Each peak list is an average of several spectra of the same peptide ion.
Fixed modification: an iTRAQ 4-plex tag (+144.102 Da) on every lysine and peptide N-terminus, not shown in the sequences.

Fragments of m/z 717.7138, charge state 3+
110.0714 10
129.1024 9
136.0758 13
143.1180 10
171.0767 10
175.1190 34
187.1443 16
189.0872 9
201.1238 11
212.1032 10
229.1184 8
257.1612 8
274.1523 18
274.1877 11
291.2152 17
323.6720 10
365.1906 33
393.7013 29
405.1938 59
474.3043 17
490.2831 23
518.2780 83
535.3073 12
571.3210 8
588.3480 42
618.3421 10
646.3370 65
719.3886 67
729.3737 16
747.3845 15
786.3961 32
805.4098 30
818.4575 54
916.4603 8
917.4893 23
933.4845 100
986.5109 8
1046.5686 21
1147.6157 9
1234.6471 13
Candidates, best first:
* EMIQTGISTIDVMNSIVR [99%]
Molecular formula: C88[13C]3H159N24[15N]O30S2
Calculated monoisotopic mass: 2150.1197 Da
Share of listed intensity explained: 80%
Cleavages seen: 15 of 17
Stretches of unproven order: G6-I7, S15-I16
Matched peaks: int(ST-H2O) = 171.0767, y1 = 175.1190, int(ST) = 189.0872, int(IS) = 201.1238, int(ID) = 229.1184, y2-NH3 = 257.1612, b1 = 274.1523, y2 = 274.1877, b2 = 405.1938, y4 = 474.3043, a3 = 490.2831, b3 = 518.2780, y5-NH3 = 571.3210, y5 = 588.3480, a4 = 618.3421, b4 = 646.3370, y6 = 719.3886, b5-H2O = 729.3737, b5 = 747.3845, b6-H2O = 786.3961, y7 = 818.4575, y8-NH3 = 916.4603, b7 = 917.4893, y8 = 933.4845, b8-H2O = 986.5109, y9 = 1046.5686, y10 = 1147.6157, y11 = 1234.6471

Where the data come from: Taxon: Plasmodium falciparum. These are HCD spectra.